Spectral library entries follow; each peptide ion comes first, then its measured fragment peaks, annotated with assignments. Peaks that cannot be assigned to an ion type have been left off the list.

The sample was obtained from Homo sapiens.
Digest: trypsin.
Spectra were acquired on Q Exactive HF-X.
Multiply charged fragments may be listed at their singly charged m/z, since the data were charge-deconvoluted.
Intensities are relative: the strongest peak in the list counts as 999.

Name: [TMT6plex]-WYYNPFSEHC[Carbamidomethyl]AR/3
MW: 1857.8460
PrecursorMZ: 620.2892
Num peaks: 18
110.071 546 imm(H)
120.081 243 imm(F)
136.076 672 imm(Y)
175.119 266 y1
230.170 999 whole tag
388.254 74 a1
406.186 121 y3
416.250 318 b1
543.245 326 y4
551.318 194 a2
579.313 675 b2
672.288 83 y5
714.382 90 a3
742.377 362 b3
759.320 524 y6
828.424 79 a4
856.420 448 b4
1003.440 187 y8
Chance of being right: 0.99

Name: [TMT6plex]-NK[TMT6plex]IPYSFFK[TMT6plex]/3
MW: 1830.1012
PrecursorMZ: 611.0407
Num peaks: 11
120.081 173 imm(F)
136.076 114 imm(Y)
230.170 999 whole tag
376.275 380 y1
523.344 105 y2
673.475 153 a2
701.470 444 b2
757.443 170 y4
786.560 389 a3
814.555 392 b3
1017.562 337 y6
Chance of being right: 0.99

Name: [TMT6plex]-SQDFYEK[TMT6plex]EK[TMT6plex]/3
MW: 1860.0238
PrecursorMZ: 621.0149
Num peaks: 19
120.081 21 imm(F)
136.076 33 imm(Y)
230.170 288 whole tag
317.202 32 b1
376.276 320 y1
445.262 20 b2
487.306 19 y2-H2O
505.319 31 y2
560.289 148 b3
707.356 18 b4
862.577 55 y3
870.422 20 b5
991.620 27 y4
999.460 27 b6
1154.686 30 y5
1301.753 113 y6
1416.779 21 y7
1485.768 27 b8
1861.038 999 precursor
Chance of being right: 0.99